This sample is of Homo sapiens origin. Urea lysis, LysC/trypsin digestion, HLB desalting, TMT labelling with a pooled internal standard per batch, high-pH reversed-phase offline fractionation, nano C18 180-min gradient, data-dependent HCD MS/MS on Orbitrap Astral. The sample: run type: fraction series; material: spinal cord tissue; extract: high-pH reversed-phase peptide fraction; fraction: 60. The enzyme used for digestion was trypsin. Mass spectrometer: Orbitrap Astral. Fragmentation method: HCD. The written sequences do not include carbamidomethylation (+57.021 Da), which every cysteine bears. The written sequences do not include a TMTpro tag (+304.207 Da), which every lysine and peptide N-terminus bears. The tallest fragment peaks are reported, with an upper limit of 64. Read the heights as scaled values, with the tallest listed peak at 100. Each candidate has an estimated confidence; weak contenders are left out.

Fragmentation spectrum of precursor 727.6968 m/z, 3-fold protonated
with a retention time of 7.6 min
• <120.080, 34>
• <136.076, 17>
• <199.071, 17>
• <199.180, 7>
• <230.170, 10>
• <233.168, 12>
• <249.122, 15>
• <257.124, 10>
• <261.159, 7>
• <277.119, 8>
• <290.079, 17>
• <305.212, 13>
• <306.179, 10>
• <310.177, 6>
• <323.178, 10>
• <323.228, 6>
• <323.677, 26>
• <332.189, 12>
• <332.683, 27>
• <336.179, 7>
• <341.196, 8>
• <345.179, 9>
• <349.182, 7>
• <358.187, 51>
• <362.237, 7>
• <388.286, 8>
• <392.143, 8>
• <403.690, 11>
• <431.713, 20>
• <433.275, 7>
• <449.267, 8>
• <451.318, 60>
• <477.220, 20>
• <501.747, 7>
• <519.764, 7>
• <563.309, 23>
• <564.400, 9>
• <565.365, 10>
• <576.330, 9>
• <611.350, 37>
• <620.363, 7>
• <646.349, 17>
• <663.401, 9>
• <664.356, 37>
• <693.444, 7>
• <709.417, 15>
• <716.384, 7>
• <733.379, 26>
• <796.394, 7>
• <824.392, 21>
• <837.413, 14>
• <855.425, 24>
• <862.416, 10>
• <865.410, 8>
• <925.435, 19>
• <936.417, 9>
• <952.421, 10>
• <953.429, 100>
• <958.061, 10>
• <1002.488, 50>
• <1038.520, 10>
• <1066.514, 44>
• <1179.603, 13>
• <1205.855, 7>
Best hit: GSNTCELIFEDCK - near certain
PTMs: only the fixed ones
Chemical formula: C80[13C]14H151N19[15N]4O31S2
Monoisotopic mass: 2180.0739 Da
Error: -2.4 ppm
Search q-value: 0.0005
Protein's organism: Homo sapiens
Interpreted peaks:
451.318,y1
611.350,y2
306.179,y2^2
855.425,y4
1002.488,y5
501.747,y5^2
362.237,b1
449.267,b2
563.309,b3
664.356,b4
824.392,b5
953.429,b6
1066.514,b7
1179.603,b8
837.413,y4-H2O
646.349,b4-H2O
796.394,a5
925.435,a6
1038.520,a7
249.122,int FE-CO
261.159,int IF
277.119,int FE
290.079,int CE
392.143,int FED
120.080,imm(F)
305.212,whole tag